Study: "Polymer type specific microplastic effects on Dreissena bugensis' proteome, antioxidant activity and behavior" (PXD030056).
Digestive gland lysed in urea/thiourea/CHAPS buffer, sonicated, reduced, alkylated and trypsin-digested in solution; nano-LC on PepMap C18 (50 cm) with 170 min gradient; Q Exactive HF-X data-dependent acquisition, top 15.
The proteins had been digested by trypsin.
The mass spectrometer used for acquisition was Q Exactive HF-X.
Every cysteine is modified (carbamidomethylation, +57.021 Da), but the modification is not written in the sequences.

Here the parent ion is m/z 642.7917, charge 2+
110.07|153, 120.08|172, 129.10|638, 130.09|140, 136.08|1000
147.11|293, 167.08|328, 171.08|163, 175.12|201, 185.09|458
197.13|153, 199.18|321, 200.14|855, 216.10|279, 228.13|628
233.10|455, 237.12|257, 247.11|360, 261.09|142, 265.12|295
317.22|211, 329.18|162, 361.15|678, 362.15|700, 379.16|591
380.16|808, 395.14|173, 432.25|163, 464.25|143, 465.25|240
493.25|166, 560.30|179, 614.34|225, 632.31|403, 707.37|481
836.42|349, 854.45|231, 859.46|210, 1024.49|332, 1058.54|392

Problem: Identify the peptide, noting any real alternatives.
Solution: EMSTEFQDAVK
Estimated probability: 0.99

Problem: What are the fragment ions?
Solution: 120.08: imm F; 129.10: y1-H2O; 130.09: y1-NH3; 147.11: y1; 233.10: a2; 261.09: b2; 317.22: y3; 432.25: y4; 560.30: y5; 707.37: y6; 836.42: y7; 1024.49: y9

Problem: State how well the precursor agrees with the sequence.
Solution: Referenced to the computed m/z of 642.7925, the error is -1.2 ppm.

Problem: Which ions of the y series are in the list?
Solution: y1, y3, y4, y5, y6, y7 and y9.

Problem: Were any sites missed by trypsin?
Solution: Count: 0.

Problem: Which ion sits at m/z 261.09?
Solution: At m/z 261.09: b2, corresponding to the first 2 residues (EM), charge 1+.